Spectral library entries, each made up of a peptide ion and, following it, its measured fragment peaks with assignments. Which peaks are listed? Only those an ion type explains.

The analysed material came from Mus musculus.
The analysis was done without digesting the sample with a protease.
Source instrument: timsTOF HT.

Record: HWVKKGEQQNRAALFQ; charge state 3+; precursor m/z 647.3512
* 294.143 <9%> [y(2)]
* 296.153 <15%> [a(2)]
* 405.204 <18%> [b(3)-H2O]
* 407.233 <11%> [y(3)]
* 618.319 <12%> [b(10)^2+]
* 641.672 <100%> [precursor-NH3^3+]
* 705.404 <11%> [y(6)]
* 759.412 <21%> [y(13)^2+]
* 808.949 <9%> [y(14)^2+]
* 815.434 <13%> [b(14)-NH3^2+]
* 815.941 <23%> [b(14)-NH3^2+ isotope]
* 819.445 <13%> [y(7)]
* 897.491 <9%> [b(15)^2+]
* 901.989 <15%> [y(15)^2+]
* 902.497 <29%> [y(15)^2+ isotope]
Assignment confidence: 99%

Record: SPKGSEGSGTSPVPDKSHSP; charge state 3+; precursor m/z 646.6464
* 384.190 <15%> [y(7)^2+]
* 435.705 <11%> [b(10)-H2O^2+]
* 479.220 <13%> [b(11)-H2O^2+]
* 482.251 <16%> [y(9)^2+]
* 488.226 <5%> [b(11)^2+]
* 516.756 <5%> [y(10)-H2O^2+]
* 525.764 <8%> [y(10)^2+]
* 527.746 <6%> [b(12)-H2O^2+]
* 568.272 <5%> [b(6)-H2O]
* 576.294 <5%> [y(11)^2+]
* 585.287 <10%> [y(18)^3+]
* 640.643 <24%> [precursor-H2O^3+]
* 640.978 <33%> [precursor-NH3^3+]
* 643.308 <7%> [b(7)]
* 652.308 <27%> [y(6)-H2O]
* 670.320 <4%> [y(6)]
* 749.362 <9%> [y(7)-H2O]
* 750.351 <5%> [y(7)-NH3]
* 767.371 <100%> [y(7)]
* 769.363 <7%> [b(9)-H2O]
* 787.361 <15%> [b(9)]
* 799.884 <7%> [b(17)^2+]
* 813.373 <5%> [y(17)^2+]
* 813.869 <5%> [y(17)^2+ isotope]
* 868.418 <16%> [b(18)^2+]
* 888.407 <12%> [b(10)]
* 911.932 <6%> [b(19)^2+]
* 963.487 <33%> [y(9)]
* 975.441 <38%> [b(11)]
* 1171.561 <13%> [b(13)]
Assignment confidence: 99%

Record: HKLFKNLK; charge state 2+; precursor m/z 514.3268
* 266.160 <14%> [b(2)]
* 374.239 <35%> [y(3)]
* 384.732 <8%> [b(6)^2+]
* 389.256 <6%> [internal-KLF]
* 432.764 <6%> [b(7)-NH3^2+]
* 441.271 <6%> [b(7)^2+]
* 445.795 <9%> [y(7)^2+]
* 502.339 <15%> [y(4)]
* 505.323 <37%> [precursor-H2O^2+]
* 505.818 <41%> [precursor-NH3^2+]
* 526.317 <9%> [b(4)]
* 632.387 <7%> [y(5)-NH3]
* 649.407 <20%> [y(5)]
* 654.401 <7%> [b(5)]
* 750.432 <7%> [b(6)-H2O]
* 762.491 <100%> [y(6)]
* 768.460 <14%> [b(6)]
* 881.533 <14%> [b(7)]
* 890.583 <48%> [y(7)]
Assignment confidence: 99%

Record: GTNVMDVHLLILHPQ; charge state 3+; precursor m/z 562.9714
* 244.131 <36%> [y(2)]
* 381.190 <22%> [y(3)]
* 485.798 <32%> [y(8)^2+]
* 557.304 <18%> [precursor-NH3^3+]
* 590.336 <15%> [y(5)-NH3]
* 592.849 <53%> [y(10)^2+]
* 658.362 <96%> [y(11)^2+]
* 707.900 <100%> [y(12)^2+]
* 720.439 <54%> [y(6)]
* 755.919 <21%> [y(13)-H2O^2+]
* 764.925 <73%> [y(13)^2+]
* 833.527 <34%> [y(7)]
* 970.577 <16%> [y(8)]
Assignment confidence: 99%